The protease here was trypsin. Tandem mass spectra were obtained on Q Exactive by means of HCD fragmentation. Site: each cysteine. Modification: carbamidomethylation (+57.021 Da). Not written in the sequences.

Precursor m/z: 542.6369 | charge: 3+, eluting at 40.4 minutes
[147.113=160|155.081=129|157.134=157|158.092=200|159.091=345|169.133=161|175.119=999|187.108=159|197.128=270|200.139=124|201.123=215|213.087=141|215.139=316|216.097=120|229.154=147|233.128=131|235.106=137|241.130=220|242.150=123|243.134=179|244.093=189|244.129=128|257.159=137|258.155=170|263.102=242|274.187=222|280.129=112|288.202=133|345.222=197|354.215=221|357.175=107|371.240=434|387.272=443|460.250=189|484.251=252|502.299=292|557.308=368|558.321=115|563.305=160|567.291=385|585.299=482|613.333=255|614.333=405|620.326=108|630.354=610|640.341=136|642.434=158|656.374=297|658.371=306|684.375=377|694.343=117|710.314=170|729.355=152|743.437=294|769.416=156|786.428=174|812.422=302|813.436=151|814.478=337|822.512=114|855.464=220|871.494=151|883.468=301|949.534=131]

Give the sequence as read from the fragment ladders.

Precursor at m/z 542.6369 and 3+, hence neutral mass 1624.889 Da.

y ladder from the C-terminus, baseline water + proton = 19.018:
y1 175.119: +156.101 = R
y2 274.187: +99.068 = V
y3 387.272: +113.085 = L/I
y4 502.299: +115.027 = D
y5 630.354: +128.055 = Q
y6 743.437: +113.083 = L/I
y7 814.478: +71.041 = A
From: last y ion; to: whole peptide (MH+); difference: 811.42 = a gap (residues unknown)

b series, reading in from the N-terminus, initial value a proton (1.007):
b2 258.155: +257.148 = a gap consistent with E + K, or R + T
b4 484.251: +226.096 = a gap consistent with E + P
b5 585.299: +101.048 = T
b6 684.375: +99.076 = V
b7 812.422: +128.047 = Q
b8 883.468: +71.046 = A

Sequence with mass gaps: [257.148 Da][226.096 Da]TVQALQDLVR. I and L are not distinguished.

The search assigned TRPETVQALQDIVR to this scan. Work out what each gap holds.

257.148 Da is TR, whose residues add up to 257.149.
226.096 Da is PE, whose residues add up to 226.095.
Calculated mass 1624.890 Da; observed 1624.889 Da.

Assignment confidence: 0.99
Ions assigned:
158.092,y1-NH3
175.119,y1
201.123,int(TV)
216.097,int(QD-CO)
241.130,b2-NH3
242.150,int(LQ)
244.093,int(QD)
257.159,y2-NH3
258.155,b2
274.187,y2
357.175,int(LQD)
387.272,y3
484.251,b4
502.299,y4
557.308,a5
567.291,b5-H2O
585.299,b5
613.333,y5-NH3
620.326,b11²⁺
630.354,y5
656.374,a6
684.375,b6
743.437,y6
812.422,b7
814.478,y7
855.464,a8
883.468,b8